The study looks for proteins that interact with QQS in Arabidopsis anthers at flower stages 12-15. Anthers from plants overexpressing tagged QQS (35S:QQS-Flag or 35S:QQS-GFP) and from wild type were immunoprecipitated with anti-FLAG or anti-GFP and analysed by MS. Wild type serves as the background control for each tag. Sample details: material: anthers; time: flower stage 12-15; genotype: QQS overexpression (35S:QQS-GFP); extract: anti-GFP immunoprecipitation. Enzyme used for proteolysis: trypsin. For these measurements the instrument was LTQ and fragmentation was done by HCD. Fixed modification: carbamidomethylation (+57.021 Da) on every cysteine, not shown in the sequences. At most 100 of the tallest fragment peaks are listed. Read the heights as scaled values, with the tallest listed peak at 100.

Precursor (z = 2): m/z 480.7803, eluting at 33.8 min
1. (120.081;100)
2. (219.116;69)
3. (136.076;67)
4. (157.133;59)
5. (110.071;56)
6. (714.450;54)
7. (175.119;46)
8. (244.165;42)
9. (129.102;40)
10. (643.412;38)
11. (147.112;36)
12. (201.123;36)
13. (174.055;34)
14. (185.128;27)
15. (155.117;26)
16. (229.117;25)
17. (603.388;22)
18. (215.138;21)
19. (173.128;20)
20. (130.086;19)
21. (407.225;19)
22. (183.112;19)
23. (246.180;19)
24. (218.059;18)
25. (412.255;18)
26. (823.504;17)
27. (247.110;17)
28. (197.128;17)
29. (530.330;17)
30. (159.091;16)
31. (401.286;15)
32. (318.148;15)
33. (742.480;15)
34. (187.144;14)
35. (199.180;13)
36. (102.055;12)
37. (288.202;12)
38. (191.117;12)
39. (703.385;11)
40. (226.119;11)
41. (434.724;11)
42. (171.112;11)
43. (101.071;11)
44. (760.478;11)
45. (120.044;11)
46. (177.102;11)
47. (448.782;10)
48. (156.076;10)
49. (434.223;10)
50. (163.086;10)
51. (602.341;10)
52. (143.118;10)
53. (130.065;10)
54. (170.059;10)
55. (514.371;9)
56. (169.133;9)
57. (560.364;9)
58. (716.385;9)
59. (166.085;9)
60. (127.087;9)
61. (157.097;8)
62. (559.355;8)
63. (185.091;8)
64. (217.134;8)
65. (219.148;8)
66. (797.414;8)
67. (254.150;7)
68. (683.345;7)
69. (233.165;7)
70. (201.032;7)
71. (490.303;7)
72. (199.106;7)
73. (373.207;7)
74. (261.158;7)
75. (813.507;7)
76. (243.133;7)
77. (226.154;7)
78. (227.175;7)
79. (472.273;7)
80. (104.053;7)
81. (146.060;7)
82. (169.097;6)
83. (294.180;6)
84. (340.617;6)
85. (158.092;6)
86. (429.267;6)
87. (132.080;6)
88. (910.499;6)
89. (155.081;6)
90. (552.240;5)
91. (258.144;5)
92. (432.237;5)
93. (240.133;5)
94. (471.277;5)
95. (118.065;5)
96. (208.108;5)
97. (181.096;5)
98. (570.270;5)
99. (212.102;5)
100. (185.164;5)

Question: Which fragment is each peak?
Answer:
- y1 +R, 175.12
- y2 +I, 288.20
- y3 +I, 401.29
- y4 +E, 530.33
- y5 +L, 643.41
- y6 +A, 714.45
- b2 +M(ox)V, 247.11
- b3 +A, 318.15
- y1-17, 158.09
- b2-64, 183.11
- b3-64, 254.15
- a2, 219.12
- p-64(2+), 448.78
- imm E, 102.06
- imm M, 104.05

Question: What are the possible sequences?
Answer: M(ox)VALEIIR
Confidence in the match: confident
Alternative assignments: none close

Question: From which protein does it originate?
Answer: Alkane hydroxylase MAH1 (CYP96A15, Q9FVS9), residues 456 to 463 (other genes whose proteins hold it: 3).

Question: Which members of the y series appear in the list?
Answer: y1, y2, y3, y4, y5 and y6.

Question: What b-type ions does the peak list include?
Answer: b2 and b3.